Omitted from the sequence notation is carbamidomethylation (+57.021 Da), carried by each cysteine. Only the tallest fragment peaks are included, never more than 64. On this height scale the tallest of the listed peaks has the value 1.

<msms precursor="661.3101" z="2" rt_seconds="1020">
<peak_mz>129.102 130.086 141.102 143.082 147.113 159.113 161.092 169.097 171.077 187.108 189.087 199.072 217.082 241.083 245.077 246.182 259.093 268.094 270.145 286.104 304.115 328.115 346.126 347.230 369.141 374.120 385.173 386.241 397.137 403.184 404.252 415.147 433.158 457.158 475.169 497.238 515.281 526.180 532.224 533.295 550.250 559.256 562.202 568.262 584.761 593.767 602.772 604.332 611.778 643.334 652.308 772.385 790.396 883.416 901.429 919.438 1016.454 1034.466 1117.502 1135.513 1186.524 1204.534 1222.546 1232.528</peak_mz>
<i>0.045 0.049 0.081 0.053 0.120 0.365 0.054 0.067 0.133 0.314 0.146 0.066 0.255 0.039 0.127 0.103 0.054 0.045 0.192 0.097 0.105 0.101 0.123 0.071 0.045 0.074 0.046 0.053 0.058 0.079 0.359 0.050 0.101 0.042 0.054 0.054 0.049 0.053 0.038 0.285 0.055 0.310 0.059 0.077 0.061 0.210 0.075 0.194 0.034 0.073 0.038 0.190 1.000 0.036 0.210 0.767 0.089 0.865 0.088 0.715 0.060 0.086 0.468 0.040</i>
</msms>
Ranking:
* VSTDEEGAEGTVK [0.99]
Modifications: none | Molecular formula: C53H88N14O25 | Mass error: +0.9 ppm | Share of listed intensity explained: 89% | Bond coverage: 11 of 12 | Species: Pisum sativum | Residues whose order the peaks leave open: E6-G7
Peak assignments:
m/z 147.11: y(1) +K
m/z 246.18: y(2) +V
m/z 347.23: y(3) +T
m/z 404.25: y(4) +G
m/z 533.30: y(5) +E
m/z 604.33: y(6) +A
m/z 790.40: y(8) +EG
m/z 919.44: y(9) +E
m/z 1034.47: y(10) +D
m/z 1135.51: y(11) +T
m/z 568.26: y(11)++
m/z 1222.55: y(12) +S
m/z 611.78: y(12)++
m/z 187.11: b(2) +VS
m/z 403.18: b(4) +TD
m/z 532.22: b(5) +E
m/z 129.10: y(1)-H2O
m/z 130.09: y(1)-NH3
m/z 386.24: y(4)-H2O
m/z 515.28: y(5)-H2O
m/z 772.39: y(8)-H2O
m/z 901.43: y(9)-H2O
m/z 1016.45: y(10)-H2O
m/z 1117.50: y(11)-H2O
m/z 559.26: y(11)-H2O++
m/z 1204.53: y(12)-H2O
m/z 602.77: y(12)-H2O++
m/z 169.10: b(2)-H2O
m/z 270.15: b(3)-H2O
m/z 385.17: b(4)-H2O
m/z 159.11: a(2)
m/z 652.31: precursor-H2O++
m/z 161.09: int. ST-CO
m/z 171.08: int. ST-H2O
m/z 189.09: int. ST
m/z 199.07: int. TD-H2O
m/z 217.08: int. TD
m/z 241.08: int. EE-H2O
m/z 245.08: int. DE
m/z 259.09: int. EE
m/z 286.10: int. STD-H2O
m/z 304.12: int. STD
m/z 328.12: int. TDE-H2O
m/z 346.13: int. TDE
m/z 374.12: int. DEE
m/z 433.16: int. STDE
m/z 475.17: int. TDEE

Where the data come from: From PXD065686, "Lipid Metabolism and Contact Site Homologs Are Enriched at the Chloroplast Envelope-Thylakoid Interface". Sample: Lathyrus oleraceus. Sample details: material: chloroplast membrane fraction; extract: sucrose gradient membrane fraction, in-gel tryptic digest. Cleaved with trypsin. The measurements were made on Orbitrap Eclipse.